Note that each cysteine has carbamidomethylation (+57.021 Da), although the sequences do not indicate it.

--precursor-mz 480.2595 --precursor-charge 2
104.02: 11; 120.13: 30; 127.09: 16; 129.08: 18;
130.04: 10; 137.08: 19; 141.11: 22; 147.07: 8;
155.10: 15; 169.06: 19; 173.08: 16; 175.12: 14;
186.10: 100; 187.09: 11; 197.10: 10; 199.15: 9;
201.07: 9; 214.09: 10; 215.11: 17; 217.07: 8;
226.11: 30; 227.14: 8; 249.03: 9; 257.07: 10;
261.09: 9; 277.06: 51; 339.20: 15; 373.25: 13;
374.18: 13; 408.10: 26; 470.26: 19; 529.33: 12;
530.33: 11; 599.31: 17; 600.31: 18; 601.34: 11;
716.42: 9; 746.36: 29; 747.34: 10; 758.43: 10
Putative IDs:
1) NVFEMIAK(+8.01) | 0.99
Modified residues: a heavy SILAC label on K8
Monoisotopic mass: 958.5037 Da
Precursor error: +0.7 ppm
Bond coverage: 6 of 7
Observed mass: 958.504 Da
Residues whose order the peaks leave open: N1-V2
Matched peaks: [(155.10, "y1"), (226.11, "y2"), (339.20, "y3"), (470.26, "y4"), (599.31, "y5"), (746.36, "y6"), (214.09, "b2"), (137.08, "y1-H2O"), (197.10, "b2-NH3"), (186.10, "a2"), (104.02, "imm M"), (120.13, "imm F"), (747.34, "y6+i")]

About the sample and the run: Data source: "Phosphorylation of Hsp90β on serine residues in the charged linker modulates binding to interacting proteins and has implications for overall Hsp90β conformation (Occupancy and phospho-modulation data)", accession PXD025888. The sample material stems from Homo sapiens. The instrument used was Orbitrap Fusion. The fragment scans are low resolution (about ±0.5 m/z).